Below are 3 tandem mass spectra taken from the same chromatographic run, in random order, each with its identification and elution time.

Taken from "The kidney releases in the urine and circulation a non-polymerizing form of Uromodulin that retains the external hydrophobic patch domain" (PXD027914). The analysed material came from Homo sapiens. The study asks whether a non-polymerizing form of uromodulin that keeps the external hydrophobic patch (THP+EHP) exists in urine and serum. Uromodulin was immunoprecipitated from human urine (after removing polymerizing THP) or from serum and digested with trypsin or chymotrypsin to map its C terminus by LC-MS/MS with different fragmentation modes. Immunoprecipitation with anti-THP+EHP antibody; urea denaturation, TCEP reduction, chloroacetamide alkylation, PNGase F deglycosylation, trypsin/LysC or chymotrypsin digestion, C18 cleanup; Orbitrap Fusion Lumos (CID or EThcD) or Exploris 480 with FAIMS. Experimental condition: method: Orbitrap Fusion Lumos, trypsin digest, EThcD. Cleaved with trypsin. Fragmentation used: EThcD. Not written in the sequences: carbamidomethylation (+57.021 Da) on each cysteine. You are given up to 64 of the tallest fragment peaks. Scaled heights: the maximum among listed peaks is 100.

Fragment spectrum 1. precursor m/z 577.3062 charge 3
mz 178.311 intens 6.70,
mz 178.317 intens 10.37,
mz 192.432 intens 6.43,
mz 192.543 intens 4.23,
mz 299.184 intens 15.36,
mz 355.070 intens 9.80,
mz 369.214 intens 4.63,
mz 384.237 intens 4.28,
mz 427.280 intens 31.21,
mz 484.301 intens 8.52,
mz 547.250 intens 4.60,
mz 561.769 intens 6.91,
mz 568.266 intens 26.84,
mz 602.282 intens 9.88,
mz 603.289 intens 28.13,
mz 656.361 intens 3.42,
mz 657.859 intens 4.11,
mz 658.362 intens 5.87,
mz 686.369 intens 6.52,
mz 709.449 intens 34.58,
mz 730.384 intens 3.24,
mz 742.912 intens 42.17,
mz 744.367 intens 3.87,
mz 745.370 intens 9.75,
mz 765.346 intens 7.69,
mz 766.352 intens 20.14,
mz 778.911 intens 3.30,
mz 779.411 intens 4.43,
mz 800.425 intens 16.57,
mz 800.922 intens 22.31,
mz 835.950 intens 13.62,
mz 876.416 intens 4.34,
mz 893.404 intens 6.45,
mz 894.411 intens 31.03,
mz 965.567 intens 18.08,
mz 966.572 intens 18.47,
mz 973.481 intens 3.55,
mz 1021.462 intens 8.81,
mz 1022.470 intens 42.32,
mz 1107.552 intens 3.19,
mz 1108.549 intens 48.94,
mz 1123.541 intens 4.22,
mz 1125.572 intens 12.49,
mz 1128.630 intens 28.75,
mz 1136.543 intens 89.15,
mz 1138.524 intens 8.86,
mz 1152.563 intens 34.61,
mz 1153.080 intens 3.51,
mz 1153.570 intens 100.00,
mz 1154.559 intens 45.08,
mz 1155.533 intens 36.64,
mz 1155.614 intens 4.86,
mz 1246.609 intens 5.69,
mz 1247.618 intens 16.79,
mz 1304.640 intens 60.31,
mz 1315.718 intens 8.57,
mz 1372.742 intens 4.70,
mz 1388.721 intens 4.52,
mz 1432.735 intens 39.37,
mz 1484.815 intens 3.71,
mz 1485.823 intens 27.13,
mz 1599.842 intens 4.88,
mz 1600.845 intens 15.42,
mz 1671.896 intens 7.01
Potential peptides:
1. NDLGWYQQKPGKAPK - 99%
Ions assigned: z3 299.184 | z4 427.280 | z5 484.301 | c5-1 602.282 | c5 603.289 | z11^2 657.859 | z11^2 M+1 658.362 | z12^2 686.369 | z7 709.449 | z13^2 742.912 | c6-1 765.346 | c6 766.352 | z14^2 800.425 | c14^2 800.922 | c7-1 893.404 | c7 894.411 | z9 965.567 | z9+1 966.572 | c8-1 1021.462 | c8 1022.470 | z10 1128.630 | c10-1 1246.609 | c10 1247.618 | c11 1304.640 | z11+1 1315.718 | z12+1 1372.742 | c12 1432.735 | z13 1484.815 | z13+1 1485.823 | z14 1599.842 | z14+1 1600.845
tR = 22.8 min

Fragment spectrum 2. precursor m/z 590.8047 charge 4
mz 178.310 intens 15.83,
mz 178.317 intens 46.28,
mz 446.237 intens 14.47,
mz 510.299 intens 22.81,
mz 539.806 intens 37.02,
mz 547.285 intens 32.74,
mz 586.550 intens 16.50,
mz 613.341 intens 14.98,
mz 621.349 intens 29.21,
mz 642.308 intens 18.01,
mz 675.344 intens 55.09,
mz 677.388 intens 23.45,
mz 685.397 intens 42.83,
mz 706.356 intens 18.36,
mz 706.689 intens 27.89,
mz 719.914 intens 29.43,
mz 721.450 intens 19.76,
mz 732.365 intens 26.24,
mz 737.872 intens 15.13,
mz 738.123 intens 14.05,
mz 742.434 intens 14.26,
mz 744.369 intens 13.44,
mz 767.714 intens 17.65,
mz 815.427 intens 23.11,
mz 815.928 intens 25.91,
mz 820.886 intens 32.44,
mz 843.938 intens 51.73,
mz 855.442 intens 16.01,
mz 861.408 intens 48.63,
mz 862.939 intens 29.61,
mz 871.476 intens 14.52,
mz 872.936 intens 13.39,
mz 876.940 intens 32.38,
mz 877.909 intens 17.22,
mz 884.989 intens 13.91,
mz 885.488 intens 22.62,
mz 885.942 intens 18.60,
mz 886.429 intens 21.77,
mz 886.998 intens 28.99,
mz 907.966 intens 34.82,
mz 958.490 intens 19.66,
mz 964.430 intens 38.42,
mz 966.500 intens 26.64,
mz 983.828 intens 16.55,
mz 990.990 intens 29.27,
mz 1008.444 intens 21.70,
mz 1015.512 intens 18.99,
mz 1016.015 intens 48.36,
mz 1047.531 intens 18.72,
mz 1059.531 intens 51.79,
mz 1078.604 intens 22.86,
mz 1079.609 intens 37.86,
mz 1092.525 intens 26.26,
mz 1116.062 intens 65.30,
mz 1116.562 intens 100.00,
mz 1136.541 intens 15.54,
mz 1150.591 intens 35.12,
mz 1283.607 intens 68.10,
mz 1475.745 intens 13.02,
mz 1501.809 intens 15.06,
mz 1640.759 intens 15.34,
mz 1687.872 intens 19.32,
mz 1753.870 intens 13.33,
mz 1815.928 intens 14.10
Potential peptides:
1. LNSNTQGEM(+15.99)KFEVENLILHK - 99%
Ions assigned: c4 446.237 | z9^2 539.806 | c5 547.285 | precursor-17^4 586.550 | z10^2 613.341 | y10^2 621.349 | c11^2 642.308 | c6 675.344 | z11^2 677.388 | y11^2 685.397 | z18^3 706.356 | z18^3 M+1 706.689 | z6 721.450 | c7 732.365 | z13^2 815.427 | z13^2 M+1 815.928 | c14^2 820.886 | z14^2 843.938 | c8 861.408 | c15^2 877.909 | z15^2 907.966 | z16^2 958.490 | y16^2 966.500 | c17^2 990.990 | c9 1008.444 | z17^2 1015.512 | c18^2 1047.531 | z9 1078.604 | z9+1 1079.609 | c19^2 1116.062 | c19^2 M+1 1116.562 | c10 1136.541 | c11 1283.607 | z12+1 1501.809 | c14 1640.759 | z14+1 1687.872 | z15+1 1815.928
tR = 74.5 min

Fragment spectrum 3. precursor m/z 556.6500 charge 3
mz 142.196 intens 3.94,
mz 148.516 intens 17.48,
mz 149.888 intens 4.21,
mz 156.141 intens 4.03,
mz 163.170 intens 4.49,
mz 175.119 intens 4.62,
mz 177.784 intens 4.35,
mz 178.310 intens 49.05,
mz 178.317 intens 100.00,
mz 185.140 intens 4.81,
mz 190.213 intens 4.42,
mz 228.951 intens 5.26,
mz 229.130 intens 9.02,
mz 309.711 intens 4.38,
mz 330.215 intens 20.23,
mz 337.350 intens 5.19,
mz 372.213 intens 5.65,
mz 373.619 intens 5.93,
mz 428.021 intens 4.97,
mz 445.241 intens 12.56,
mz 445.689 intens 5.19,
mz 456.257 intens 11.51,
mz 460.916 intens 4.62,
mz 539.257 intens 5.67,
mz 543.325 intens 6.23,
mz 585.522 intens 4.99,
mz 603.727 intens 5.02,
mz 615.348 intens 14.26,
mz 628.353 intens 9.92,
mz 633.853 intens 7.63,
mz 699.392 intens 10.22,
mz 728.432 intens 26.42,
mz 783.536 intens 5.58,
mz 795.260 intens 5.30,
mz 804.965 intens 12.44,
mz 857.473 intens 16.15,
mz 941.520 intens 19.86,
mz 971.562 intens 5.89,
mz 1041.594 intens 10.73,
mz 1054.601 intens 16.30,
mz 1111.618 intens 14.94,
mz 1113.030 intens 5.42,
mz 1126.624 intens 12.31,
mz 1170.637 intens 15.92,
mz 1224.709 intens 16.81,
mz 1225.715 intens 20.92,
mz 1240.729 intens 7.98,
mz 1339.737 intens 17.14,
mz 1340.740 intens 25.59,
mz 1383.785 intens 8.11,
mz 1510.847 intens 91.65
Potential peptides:
1. IAQDLGLELAELVQR - 99%
Ions assigned: y1 175.119 | c3 330.215 | c4 445.241 | c6 615.348 | z5 628.353 | z6 699.392 | c7 728.432 | c8 857.473 | z8 941.520 | c10 1041.594 | z9 1054.601 | z10 1111.618 | c11 1170.637 | z11 1224.709 | z11+1 1225.715 | y11 1240.729 | z12 1339.737 | z12+1 1340.740 | c14 1510.847
tR = 141.9 min